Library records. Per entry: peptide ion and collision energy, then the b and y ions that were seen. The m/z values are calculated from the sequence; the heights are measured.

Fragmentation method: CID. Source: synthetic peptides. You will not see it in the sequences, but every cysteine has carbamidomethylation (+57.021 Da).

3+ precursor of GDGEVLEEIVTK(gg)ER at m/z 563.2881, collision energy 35
> 173.06  3.00 (b2)
> 175.12  2.00 (y1)
> 230.08  2.00 (b3)
> 273.65  1.00 (y3^2+)
> 304.16  9.00 (y2)
> 324.18  17.00 (y4^2+)
> 359.12  7.00 (b4)
> 373.71  25.00 (y5^2+)
> 430.25  6.00 (y6^2+)
> 458.19  10.00 (b5)
> 494.77  7.00 (y7^2+)
> 546.30  10.00 (y3)
> 571.27  1.00 (b6)
> 615.84  100.00 (y9^2+)
> 647.35  18.01 (y4)
> 665.37  96.00 (y10^2+)
> 700.31  2.00 (b7)
> 729.89  9.00 (y11^2+)
> 746.42  9.00 (y5)
> 757.37  1.00 (b13^2+)
> 758.40  49.00 (y12^2+)
> 815.92  3.00 (y13^2+)
> 829.36  3.00 (b8)
> 859.50  2.00 (y6)
> 942.44  4.00 (b9)
> 1041.51  2.00 (b10)

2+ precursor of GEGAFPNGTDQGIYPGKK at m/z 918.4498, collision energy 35
> 315.13  2.00 (b4)
> 332.23  3.00 (y3)
> 429.28  41.99 (y4)
> 462.20  5.00 (b5)
> 592.35  40.99 (y5)
> 639.33  3.00 (y12^2+)
> 673.29  3.00 (b7)
> 687.85  83.98 (y13^2+)
> 705.43  2.00 (y6)
> 730.32  2.00 (b8)
> 761.39  46.00 (y14^2+)
> 762.45  10.00 (y7)
> 796.91  4.00 (y15^2+)
> 825.42  42.99 (y16^2+)
> 831.36  3.00 (b9)
> 889.94  1.00 (y17^2+)
> 890.51  46.00 (y8)
> 946.39  30.00 (b10)
> 1005.54  8.00 (y9)
> 1074.45  3.00 (b11)
> 1106.58  6.00 (y10)
> 1131.47  2.00 (b12)
> 1163.61  13.00 (y11)
> 1244.55  13.00 (b13)
> 1277.65  9.00 (y12)
> 1374.70  100.00 (y13)
> 1407.62  25.00 (b14)
> 1504.67  2.00 (b15)
> 1521.77  5.00 (y14)
> 1689.79  3.00 (b17)

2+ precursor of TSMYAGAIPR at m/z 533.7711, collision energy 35
> 175.12  6.00 (y1)
> 189.09  7.00 (b2)
> 257.16  2.00 (y5^2+)
> 272.17  68.02 (y2)
> 292.68  5.00 (y6^2+)
> 320.13  9.00 (b3)
> 374.21  2.00 (y7^2+)
> 385.26  37.01 (y3)
> 439.73  46.00 (y8^2+)
> 456.29  17.00 (y4)
> 483.19  26.00 (b4)
> 513.31  100.00 (y5)
> 554.23  26.00 (b5)
> 584.35  71.00 (y6)
> 611.25  7.00 (b6)
> 682.29  18.01 (b7)
> 747.41  52.00 (y7)
> 795.37  43.99 (b8)
> 878.46  40.99 (y8)
> 892.42  2.00 (b9)

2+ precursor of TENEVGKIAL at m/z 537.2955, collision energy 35
> 203.14  43.99 (y2)
> 231.10  29.00 (b2)
> 316.22  10.00 (y3)
> 345.14  5.00 (b3)
> 422.25  22.00 (y8^2+)
> 436.23  11.00 (b8^2+)
> 444.32  10.00 (y4)
> 471.75  100.00 (b9^2+)
> 474.18  37.99 (b4)
> 486.77  2.00 (y9^2+)
> 501.34  99.02 (y5)
> 573.25  41.99 (b5)
> 600.41  58.98 (y6)
> 630.27  5.00 (b6)
> 729.45  14.00 (y7)
> 758.37  27.00 (b7)
> 843.49  79.98 (y8)
> 871.45  85.99 (b8)
> 942.49  68.99 (b9)

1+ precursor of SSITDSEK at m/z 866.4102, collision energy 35
> 276.16  4.00 (y2)
> 288.16  2.00 (b3)
> 363.19  87.01 (y3)
> 389.20  11.00 (b4)
> 478.21  39.99 (y4)
> 504.23  13.00 (b5)
> 579.26  100.00 (y5)
> 591.26  13.00 (b6)
> 692.35  47.00 (y6)
> 720.30  23.00 (b7)
> 779.38  10.00 (y7)

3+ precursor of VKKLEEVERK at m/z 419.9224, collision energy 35
> 147.11  3.00 (y1)
> 228.17  5.00 (b2)
> 266.17  13.00 (y4^2+)
> 299.70  2.00 (b5^2+)
> 303.21  8.00 (y2)
> 330.69  5.00 (y5^2+)
> 356.27  3.00 (b3)
> 364.22  14.00 (b6^2+)
> 395.21  5.00 (y6^2+)
> 413.76  33.01 (b7^2+)
> 432.26  9.00 (y3)
> 451.75  18.99 (y7^2+)
> 469.35  5.00 (b4)
> 478.28  8.00 (b8^2+)
> 515.80  100.00 (y8^2+)
> 531.32  9.00 (y4)
> 556.33  3.00 (b9^2+)
> 579.85  47.00 (y9^2+)
> 598.39  4.00 (b5)
> 660.37  4.00 (y5)
> 727.43  5.00 (b6)
> 789.41  3.00 (y6)
> 902.49  4.00 (y7)

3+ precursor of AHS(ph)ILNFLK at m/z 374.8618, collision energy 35
> 130.60  2.00 (y2^2+)
> 147.11  5.00 (y1)
> 204.14  4.00 (y3^2+)
> 245.10  3.00 (b4^2+)
> 260.20  11.00 (y2)
> 261.16  30.00 (y4^2+)
> 301.64  38.99 (b5^2+)
> 317.70  12.00 (y5^2+)
> 358.66  25.00 (b6^2+)
> 407.27  41.99 (y3)
> 432.19  7.00 (b7^2+)
> 489.19  32.01 (b4)
> 521.31  100.00 (y4)
> 602.27  13.00 (b5)
> 634.39  4.00 (y5)
> 716.31  2.00 (b6)
> 863.38  1.00 (b7)

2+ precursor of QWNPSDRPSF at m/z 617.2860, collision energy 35
> 253.12  9.88 (y2)
> 315.15  16.05 (b2)
> 350.17  11.11 (y3)
> 354.67  2.47 (y6^2+)
> 403.20  16.05 (y7^2+)
> 429.19  12.35 (b3)
> 442.70  3.70 (b7^2+)
> 460.22  20.98 (y8^2+)
> 491.23  9.88 (b8^2+)
> 506.27  20.98 (y4)
> 526.24  14.82 (b4)
> 534.75  100.00 (b9^2+)
> 553.26  39.50 (y9^2+)
> 708.33  8.64 (y6)
> 728.30  6.17 (b6)
> 805.38  80.22 (y7)
> 884.40  2.47 (b7)
> 919.43  24.69 (y8)
> 981.45  4.94 (b8)
> 1068.49  6.17 (b9)
> 1105.51  27.15 (y9)

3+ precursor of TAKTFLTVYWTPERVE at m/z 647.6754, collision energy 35
> 247.13  2.00 (y2)
> 301.19  3.00 (b3)
> 315.17  20.00 (y5^2+)
> 365.69  10.00 (y6^2+)
> 402.23  2.00 (b4)
> 403.23  3.00 (y3)
> 431.76  7.00 (b8^2+)
> 458.73  14.00 (y7^2+)
> 513.29  12.00 (b9^2+)
> 532.27  9.00 (y4)
> 540.26  15.00 (y8^2+)
> 549.30  3.00 (b5)
> 589.80  7.00 (y9^2+)
> 606.33  27.00 (b10^2+)
> 629.33  100.00 (y5)
> 656.85  18.99 (b11^2+)
> 662.39  5.00 (b6)
> 696.86  2.00 (y11^2+)
> 730.37  42.99 (y6)
> 763.43  7.00 (b7)
> 769.90  3.00 (b13^2+)
> 770.40  5.00 (y12^2+)
> 820.92  3.00 (y13^2+)
> 847.95  29.00 (b14^2+)
> 862.50  26.00 (b8)
> 884.97  1.00 (y14^2+)
> 897.48  49.00 (b15^2+)
> 916.45  23.00 (y7)
> 1025.57  18.01 (b9)
> 1079.52  5.00 (y8)
> 1211.65  4.00 (b10)
> 1312.69  4.00 (b11)

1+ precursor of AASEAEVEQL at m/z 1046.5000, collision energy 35
> 359.16  1.00 (b4)
> 389.20  2.00 (y3)
> 430.19  2.00 (b5)
> 488.27  4.00 (y4)
> 559.24  17.00 (b6)
> 617.31  5.00 (y5)
> 658.30  58.01 (b7)
> 688.35  8.00 (y6)
> 787.35  62.01 (b8)
> 817.39  2.00 (y7)
> 904.43  10.00 (y8)
> 915.41  100.00 (b9)